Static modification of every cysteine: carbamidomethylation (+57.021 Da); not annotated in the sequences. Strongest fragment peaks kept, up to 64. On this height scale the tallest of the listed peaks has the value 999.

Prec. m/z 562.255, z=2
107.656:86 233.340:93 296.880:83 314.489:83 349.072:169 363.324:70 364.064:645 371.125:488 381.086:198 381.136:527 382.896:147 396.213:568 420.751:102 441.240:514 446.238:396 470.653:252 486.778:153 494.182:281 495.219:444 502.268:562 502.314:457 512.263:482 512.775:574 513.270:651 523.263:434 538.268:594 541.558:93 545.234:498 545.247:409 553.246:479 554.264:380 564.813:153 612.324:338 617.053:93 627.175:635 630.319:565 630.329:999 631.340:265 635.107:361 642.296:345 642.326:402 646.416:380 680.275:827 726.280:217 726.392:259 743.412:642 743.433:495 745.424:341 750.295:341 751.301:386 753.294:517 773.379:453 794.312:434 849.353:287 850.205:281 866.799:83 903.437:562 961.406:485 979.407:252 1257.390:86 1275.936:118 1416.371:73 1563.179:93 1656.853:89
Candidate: Y[Phospho]HIQQAQR (confident, 99%)
Mods: phosphorylation on Y1 | Formula: C45H71N16O16P | Share of listed intensity explained: 19% | Cleavages seen: 4 of 7 | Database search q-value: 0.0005 | Protein match: Microphthalmia-associated transcription factor (MITF, O75030) | Protein positions: 129-136 | Taxon: Homo sapiens | Observed mass: 1122.495 Da
What each peak is: 630.329 [y5], 513.270 [parent-H3PO4²⁺], 743.412 [y6], 502.268 [y4], 553.246 [parent-H2O²⁺], 750.295 [b5], 494.182 [b3], 726.392 [y6-NH3]

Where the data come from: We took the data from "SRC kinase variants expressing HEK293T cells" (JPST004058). The sample was prepared from Homo sapiens. Recorded for this sample: strain: HEK293T; material: cell lysate; extract: TiO2 phosphopeptide enrichment. The proteins had been digested by trypsin.